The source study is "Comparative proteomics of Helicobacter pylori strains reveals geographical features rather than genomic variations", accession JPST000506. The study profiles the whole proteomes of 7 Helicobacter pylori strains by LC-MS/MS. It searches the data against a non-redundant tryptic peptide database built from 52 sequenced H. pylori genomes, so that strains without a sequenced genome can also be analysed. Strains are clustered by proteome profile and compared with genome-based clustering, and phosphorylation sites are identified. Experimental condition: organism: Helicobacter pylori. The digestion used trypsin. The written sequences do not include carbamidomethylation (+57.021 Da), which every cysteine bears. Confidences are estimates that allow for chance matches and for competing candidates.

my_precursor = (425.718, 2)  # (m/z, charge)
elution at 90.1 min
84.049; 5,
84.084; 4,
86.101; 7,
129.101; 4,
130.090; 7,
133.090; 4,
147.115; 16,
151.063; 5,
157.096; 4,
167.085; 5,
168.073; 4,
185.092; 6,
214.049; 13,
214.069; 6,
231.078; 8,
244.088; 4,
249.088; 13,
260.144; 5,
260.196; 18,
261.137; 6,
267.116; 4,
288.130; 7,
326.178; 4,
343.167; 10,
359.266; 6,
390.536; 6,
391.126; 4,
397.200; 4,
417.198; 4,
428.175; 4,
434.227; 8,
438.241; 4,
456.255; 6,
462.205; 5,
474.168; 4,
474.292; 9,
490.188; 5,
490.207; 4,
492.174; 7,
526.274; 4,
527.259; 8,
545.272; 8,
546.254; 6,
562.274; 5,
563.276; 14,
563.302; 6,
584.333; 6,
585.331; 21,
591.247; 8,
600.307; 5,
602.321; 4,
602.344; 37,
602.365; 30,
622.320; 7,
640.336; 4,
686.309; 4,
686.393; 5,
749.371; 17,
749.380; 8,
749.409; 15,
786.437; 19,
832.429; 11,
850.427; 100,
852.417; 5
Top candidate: TM[Oxidation]QDVLK - 99%
Mods: oxidation on M2 | Chemical formula: C35H63N9O13S | Intensity explained: 50% | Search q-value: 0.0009 | Species: Helicobacter pylori | Neutral mass: 849.421 Da | Order not shown by the fragments: none
Peak assignments:
84.049; 5 = unknown,
84.084; 4 = unknown,
86.101; 7 = unknown,
129.101; 4 = y1-H2O,
130.090; 7 = y1-NH3,
133.090; 4 = unknown,
147.115; 16 = y1,
151.063; 5 = unknown,
157.096; 4 = unknown,
167.085; 5 = unknown,
168.073; 4 = unknown,
185.092; 6 = b2-CH4SO,
214.049; 13 = unknown,
214.069; 6 = unknown,
231.078; 8 = b2-H2O,
244.088; 4 = unknown,
249.088; 13 = b2,
260.144; 5 = unknown,
260.196; 18 = y2,
261.137; 6 = unknown,
267.116; 4 = unknown,
288.130; 7 = unknown,
326.178; 4 = unknown,
343.167; 10 = unknown,
359.266; 6 = y3,
390.536; 6 = unknown,
391.126; 4 = M[Oxidation]QD internal,
397.200; 4 = unknown,
417.198; 4 = precursor-NH3^2,
428.175; 4 = b4-CH4SO,
434.227; 8 = unknown,
438.241; 4 = unknown,
456.255; 6 = unknown,
462.205; 5 = unknown,
474.168; 4 = b4-H2O,
474.292; 9 = y4,
490.188; 5 = M[Oxidation]QDV internal,
490.207; 4 = unknown,
492.174; 7 = b4,
526.274; 4 = unknown,
527.259; 8 = unknown,
545.272; 8 = unknown,
546.254; 6 = unknown,
562.274; 5 = unknown,
563.276; 14 = unknown,
563.302; 6 = unknown,
584.333; 6 = y5-H2O,
585.331; 21 = y5-NH3,
591.247; 8 = b5,
600.307; 5 = unknown,
602.321; 4 = unknown,
602.344; 37 = y5,
602.365; 30 = unknown,
622.320; 7 = unknown,
640.336; 4 = b6-CH4SO,
686.309; 4 = b6-H2O,
686.393; 5 = unknown,
749.371; 17 = unknown,
749.380; 8 = y6,
749.409; 15 = unknown,
786.437; 19 = unknown,
832.429; 11 = unknown,
850.427; 100 = precursor,
852.417; 5 = unknown